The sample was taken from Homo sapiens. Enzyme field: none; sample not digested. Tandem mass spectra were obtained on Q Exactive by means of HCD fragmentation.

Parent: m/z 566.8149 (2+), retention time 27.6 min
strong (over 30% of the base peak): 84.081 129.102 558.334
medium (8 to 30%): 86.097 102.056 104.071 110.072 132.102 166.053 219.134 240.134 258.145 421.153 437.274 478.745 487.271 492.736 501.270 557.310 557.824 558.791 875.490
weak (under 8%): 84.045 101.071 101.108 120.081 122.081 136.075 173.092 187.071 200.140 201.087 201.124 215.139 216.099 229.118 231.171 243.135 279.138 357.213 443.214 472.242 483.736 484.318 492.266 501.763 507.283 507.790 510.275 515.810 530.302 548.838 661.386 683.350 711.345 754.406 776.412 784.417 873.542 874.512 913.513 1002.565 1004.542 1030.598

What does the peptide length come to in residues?
Length: 10 residues.

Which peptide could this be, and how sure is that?
  KEVDSKSQVI [high]

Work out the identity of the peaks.
- immonium E-H2O, 84.045
- immonium K-NH3, 84.081
- immonium L/I, 86.097
- immonium Q, 101.071
- a1+, 101.108
- immonium E, 102.056
- y1+, 132.102
- y2+, 231.171
- b2-H2O+, 240.134
- b2+, 258.145
- b3+, 357.213
- b8-NH3++, 443.214
- b4+, 472.242
- b9-H2O++, 492.266
- b9++, 501.270
- y6+, 661.386
- y7+, 776.412
- y8+, 875.490
- y9+, 1004.542

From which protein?
Phosphofurin acidic cluster sorting protein 1 (PACS1, Q6VY07), residues 898 to 907.

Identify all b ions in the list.
b2, b3, b4 and b9.

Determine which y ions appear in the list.
y1, y2, y6, y7, y8 and y9.

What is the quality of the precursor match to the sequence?
Error +1.5 ppm vs. calculated m/z 566.8141.